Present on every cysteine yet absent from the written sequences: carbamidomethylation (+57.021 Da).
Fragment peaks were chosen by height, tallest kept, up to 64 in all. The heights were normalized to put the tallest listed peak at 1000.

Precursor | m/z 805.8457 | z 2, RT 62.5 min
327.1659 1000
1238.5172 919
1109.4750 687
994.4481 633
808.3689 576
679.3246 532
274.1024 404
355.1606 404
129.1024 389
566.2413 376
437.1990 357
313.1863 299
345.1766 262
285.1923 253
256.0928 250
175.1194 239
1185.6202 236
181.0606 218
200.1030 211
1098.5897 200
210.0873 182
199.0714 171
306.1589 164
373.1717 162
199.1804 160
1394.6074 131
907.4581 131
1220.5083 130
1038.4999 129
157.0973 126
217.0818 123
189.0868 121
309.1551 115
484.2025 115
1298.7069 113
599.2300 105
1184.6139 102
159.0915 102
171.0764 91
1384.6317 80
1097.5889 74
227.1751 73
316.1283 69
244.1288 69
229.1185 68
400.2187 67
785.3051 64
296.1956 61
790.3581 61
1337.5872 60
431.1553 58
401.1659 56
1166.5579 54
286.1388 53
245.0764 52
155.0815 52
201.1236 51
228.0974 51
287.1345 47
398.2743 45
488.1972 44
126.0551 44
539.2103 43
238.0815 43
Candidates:
  ESGVEDWELEMMR | 99%
Elemental formula: C67H103N17O25S2; Explained intensity: 66%; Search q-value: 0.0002; Source protein: Uncharacterized protein (PSYICH_LOCUS10826, A0A9P0CZT8); Position in protein: 214-226; Species: Psylliodes chrysocephalus
Peak identities: 1238.5172 is y9 | 1109.4750 is y8 | 994.4481 is y7 | 808.3689 is y6 | 679.3246 is y5 | 274.1024 is b3 | 355.1606 is b4-H2O | 129.1024 is internal GV-CO | 566.2413 is y4 | 437.1990 is y3 | 345.1766 is a4 | 256.0928 is b3-H2O | 175.1194 is y1 | 199.0714 is b2-H2O | 306.1589 is y2 | 373.1717 is b4 | 1394.6074 is y11 | 1220.5083 is y9-H2O | 157.0973 is internal GV | 217.0818 is b2 | 189.0868 is a2 | 484.2025 is b5-H2O | 599.2300 is b6-H2O | 159.0915 is imm W | 316.1283 is internal WE | 244.1288 is internal SGV | 229.1185 is internal VE | 785.3051 is b7-H2O | 790.3581 is y6-H2O | 1337.5872 is y10 | 431.1553 is internal EDW | 401.1659 is internal GVED | 286.1388 is internal GVE | 245.0764 is internal ED | 201.1236 is internal VE-CO
Likely also present: IISMQMGGDLGAVYR (2+), giving 227.1751 is b2 | 907.4581 is y9 | 1038.4999 is y10 | 1166.5579 is y11 | 1384.6317 is y13

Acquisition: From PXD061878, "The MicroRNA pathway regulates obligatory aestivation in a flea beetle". Organism: Psylliodes chrysocephalus. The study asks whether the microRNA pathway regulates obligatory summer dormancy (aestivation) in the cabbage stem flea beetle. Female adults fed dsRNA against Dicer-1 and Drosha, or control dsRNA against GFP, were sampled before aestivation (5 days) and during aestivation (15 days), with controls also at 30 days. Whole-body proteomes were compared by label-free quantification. Sample details: material: whole body, adult females (pool of 4). Proteins were cut into peptides with trypsin. Instrument used: Q Exactive. Fragmentation used: HCD.